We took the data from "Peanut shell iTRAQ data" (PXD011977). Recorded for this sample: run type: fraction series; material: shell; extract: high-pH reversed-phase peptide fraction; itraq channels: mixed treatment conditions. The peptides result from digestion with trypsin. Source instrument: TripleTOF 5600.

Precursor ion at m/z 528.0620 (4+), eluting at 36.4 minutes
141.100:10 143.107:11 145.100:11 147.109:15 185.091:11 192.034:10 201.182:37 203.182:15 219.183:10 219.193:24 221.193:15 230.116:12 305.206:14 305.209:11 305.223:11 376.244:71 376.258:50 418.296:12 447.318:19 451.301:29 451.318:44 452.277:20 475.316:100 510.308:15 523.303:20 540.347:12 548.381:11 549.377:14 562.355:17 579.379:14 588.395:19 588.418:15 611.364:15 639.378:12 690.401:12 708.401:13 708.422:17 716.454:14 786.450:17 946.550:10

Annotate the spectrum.
ion	m/z
y1	451.318
y2	579.379
y3	708.422
b1	376.244
b2	475.316
b3	588.395
b4	716.454
b6	946.550
y2-NH3	562.355
y3-H2O	690.401
a2	447.318

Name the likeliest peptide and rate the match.
(itraq8)-AVLQETTQLIEQK(itraq8)
Estimated probability: 99%
Other contenders: -

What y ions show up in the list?
y1, y2 and y3.